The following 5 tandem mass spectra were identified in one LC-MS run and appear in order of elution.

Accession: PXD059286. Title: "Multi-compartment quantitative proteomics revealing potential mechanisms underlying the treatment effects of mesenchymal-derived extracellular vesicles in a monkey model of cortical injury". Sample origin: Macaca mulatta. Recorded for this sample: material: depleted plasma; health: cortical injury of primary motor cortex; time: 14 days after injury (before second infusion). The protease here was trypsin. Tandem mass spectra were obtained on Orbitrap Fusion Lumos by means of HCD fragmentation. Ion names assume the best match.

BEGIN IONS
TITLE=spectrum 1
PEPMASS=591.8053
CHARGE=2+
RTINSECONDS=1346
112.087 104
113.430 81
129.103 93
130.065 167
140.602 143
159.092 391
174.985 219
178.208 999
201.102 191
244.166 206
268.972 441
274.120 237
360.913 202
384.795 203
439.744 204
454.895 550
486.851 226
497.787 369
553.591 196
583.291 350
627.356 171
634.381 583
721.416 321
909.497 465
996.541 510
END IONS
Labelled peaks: {"634.38": "y5", "996.54": "y9", "909.50": "y8", "159.09": "imm(W)", "583.29": "p-NH3(2+)", "721.42": "y6", "274.12": "b2", "244.17": "y2", "112.09": "imm(R-NH3)", "129.10": "y1-H2O"}
ID: WSSTSPHRPK
Reliability: high
Protein match: Plasminogen (PLG, A0A5F7ZJ53)
Observed mass: 1181.596 Da

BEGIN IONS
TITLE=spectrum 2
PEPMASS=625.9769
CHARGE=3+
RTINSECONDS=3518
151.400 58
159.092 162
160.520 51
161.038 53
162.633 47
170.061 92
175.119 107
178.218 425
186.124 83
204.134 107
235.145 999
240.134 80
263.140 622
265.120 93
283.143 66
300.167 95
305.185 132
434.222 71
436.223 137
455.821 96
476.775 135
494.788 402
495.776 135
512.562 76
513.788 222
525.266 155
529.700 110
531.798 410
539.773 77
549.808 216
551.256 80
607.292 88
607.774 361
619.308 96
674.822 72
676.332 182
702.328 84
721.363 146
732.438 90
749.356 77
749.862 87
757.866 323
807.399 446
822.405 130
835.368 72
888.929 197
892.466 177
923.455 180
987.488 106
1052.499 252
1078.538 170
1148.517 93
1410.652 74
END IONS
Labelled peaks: {"235.15": "a2", "263.14": "b2", "807.40": "y15(2+)", "757.87": "y14(2+)", "1052.50": "y10", "888.93": "y16(2+)", "676.33": "y13(2+)", "923.46": "y9", "525.27": "b4", "721.36": "y7", "436.22": "y4", "305.19": "y3", "822.41": "y8", "204.13": "y2", "619.31": "y12(2+)", "300.17": "NGK internal", "749.86": "y14-NH3(2+) isotope", "186.12": "y2-H2O", "551.26": "y5", "749.36": "y14-NH3(2+)"}
ID: VYVYNGKETTLGDMTGK
Reliability: high
Observed mass: 1874.909 Da

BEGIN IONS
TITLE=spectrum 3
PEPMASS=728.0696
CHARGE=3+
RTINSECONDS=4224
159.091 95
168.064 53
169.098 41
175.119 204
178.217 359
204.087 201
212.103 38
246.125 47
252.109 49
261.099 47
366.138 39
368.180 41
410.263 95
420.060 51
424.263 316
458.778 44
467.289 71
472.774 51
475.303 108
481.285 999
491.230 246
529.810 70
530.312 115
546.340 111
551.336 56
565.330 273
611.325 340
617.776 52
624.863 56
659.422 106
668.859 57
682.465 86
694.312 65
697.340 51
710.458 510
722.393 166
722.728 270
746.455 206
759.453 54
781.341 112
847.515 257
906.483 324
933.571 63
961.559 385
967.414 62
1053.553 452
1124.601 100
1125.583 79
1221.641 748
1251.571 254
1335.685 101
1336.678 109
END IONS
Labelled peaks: {"481.29": "b8(2+)", "1221.64": "y11", "710.46": "b6", "1053.55": "y9", "961.56": "b8", "611.33": "y11(2+)", "906.48": "y8", "424.26": "b7(2+)", "565.33": "b10(2+)", "722.73": "p-NH3(3+) isotope", "847.52": "b7", "746.46": "y7", "175.12": "y1", "722.39": "p-NH3(3+)", "546.34": "y5", "1336.68": "y12 isotope", "475.30": "y4", "659.42": "y6", "1335.69": "y12", "1124.60": "y10", "682.47": "a6", "529.81": "b9(2+)", "933.57": "a8", "472.77": "b8-NH3(2+)", "252.11": "HN internal", "169.10": "PA internal", "212.10": "NP internal"}
ID: VRVELLHNPAFC[Carbamidomethyl]SLATAKR
Reliability: high
Observed mass: 2181.187 Da

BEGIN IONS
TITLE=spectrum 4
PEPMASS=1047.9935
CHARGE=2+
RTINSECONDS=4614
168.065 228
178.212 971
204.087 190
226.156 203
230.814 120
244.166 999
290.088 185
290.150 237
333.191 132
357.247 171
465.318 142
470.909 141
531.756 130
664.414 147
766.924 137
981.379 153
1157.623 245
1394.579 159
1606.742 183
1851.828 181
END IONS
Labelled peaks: {"244.17": "y2", "1157.62": "y11", "290.15": "b3", "226.16": "y2-H2O", "1851.83": "b17", "357.25": "y3", "1394.58": "b13"}
ID: AAFAEC[Carbamidomethyl]C[Carbamidomethyl]QAADKAAC[Carbamidomethyl]LLPK
Reliability: fairly high
Observed mass: 2093.972 Da

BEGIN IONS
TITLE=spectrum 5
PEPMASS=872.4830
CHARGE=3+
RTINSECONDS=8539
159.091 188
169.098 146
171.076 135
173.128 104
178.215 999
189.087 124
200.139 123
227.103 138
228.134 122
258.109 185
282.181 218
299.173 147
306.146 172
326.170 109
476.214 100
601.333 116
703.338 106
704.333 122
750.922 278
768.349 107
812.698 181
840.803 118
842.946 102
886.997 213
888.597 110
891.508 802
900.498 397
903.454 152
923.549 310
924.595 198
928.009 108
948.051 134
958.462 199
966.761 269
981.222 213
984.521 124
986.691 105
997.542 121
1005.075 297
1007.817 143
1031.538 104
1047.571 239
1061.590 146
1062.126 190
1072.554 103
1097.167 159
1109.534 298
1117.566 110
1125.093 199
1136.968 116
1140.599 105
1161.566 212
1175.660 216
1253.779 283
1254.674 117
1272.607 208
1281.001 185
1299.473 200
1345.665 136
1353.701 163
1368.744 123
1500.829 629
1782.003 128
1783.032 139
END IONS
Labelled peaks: {"891.51": "y16(2+)", "1500.83": "y13", "900.50": "y8", "1005.08": "y18(2+)", "750.92": "y13(2+)", "1047.57": "y9", "282.18": "LPA internal", "1175.66": "y10", "258.11": "b3-H2O", "306.15": "SFA internal", "299.17": "ALN internal", "1061.59": "y19(2+)", "171.08": "b2-H2O", "948.05": "y17(2+)", "1782.00": "y16", "189.09": "b2", "984.52": "b10-H2O", "704.33": "b7-NH3", "601.33": "PEVKF internal", "326.17": "PEV internal", "703.34": "b7-H2O", "476.21": "b5-H2O"}
ID: TSSFALNLPALPEVKFPEVDVLTK
Reliability: fairly high
Observed mass: 2614.427 Da